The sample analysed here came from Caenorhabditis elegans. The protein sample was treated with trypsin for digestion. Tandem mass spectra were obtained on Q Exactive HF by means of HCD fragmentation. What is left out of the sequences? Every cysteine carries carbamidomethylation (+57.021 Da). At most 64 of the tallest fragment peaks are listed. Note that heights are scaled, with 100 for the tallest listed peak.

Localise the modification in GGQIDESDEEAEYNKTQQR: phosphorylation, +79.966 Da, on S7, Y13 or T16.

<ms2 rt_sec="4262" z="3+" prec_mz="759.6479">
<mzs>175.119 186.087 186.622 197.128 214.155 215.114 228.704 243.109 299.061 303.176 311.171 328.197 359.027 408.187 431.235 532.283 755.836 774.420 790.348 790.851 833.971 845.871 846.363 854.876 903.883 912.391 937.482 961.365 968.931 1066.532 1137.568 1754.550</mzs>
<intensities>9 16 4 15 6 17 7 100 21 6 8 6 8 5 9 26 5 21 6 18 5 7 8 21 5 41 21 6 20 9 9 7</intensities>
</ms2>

The site turns out to be S7: GGQIDES[Phospho]DEEAEYNKTQQR. Placement on S7 fits y7 at 937.482, y8 at 1066.532 and y9 at 1137.568; placement on Y13 does not. The fragment evidence, y4 at 532.283, y6 at 774.420 and y7 at 937.482, agrees with S7 but not with T16.

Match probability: 99%
Fragment annotation: 175.12 -> y1, 186.09 -> int(GQ), 215.11 -> a3, 243.11 -> b3, 303.18 -> y2, 431.24 -> y3, 532.28 -> y4, 755.84 -> y12++, 774.42 -> y6, 790.35 -> y13-H3PO4++, 854.88 -> y14-H3PO4++, 912.39 -> y15-H3PO4++, 937.48 -> y7, 961.37 -> y15++, 968.93 -> y16-H3PO4++, 1066.53 -> y8, 1137.57 -> y9